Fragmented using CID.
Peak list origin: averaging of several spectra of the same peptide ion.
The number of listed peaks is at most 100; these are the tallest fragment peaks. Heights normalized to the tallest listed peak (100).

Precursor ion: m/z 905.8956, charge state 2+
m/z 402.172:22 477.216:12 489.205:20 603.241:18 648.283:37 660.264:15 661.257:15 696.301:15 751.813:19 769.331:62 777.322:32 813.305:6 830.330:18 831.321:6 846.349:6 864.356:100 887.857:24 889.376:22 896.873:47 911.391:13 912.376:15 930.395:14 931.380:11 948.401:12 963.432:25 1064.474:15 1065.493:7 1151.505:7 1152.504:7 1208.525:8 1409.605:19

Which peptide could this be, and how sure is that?
SWQSNGSTVSEGNENSK (99%)

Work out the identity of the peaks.
b3 = 402.172; y4 = 477.216; b4 = 489.205; b5 = 603.241; y6 = 648.283; b6 = 660.264; y14-H2O^2 = 696.301; y15^2 = 769.331; y7 = 777.322; b8-H2O = 830.330; b8-NH3 = 831.321; y8-H2O = 846.349; y8 = 864.356; p-H2O^2 = 896.873; b9-NH3 = 930.395; y9 = 963.432; y10 = 1064.474; y10 isotope = 1065.493; y11 = 1151.505; y11 isotope = 1152.504; y12 = 1208.525; y14 = 1409.605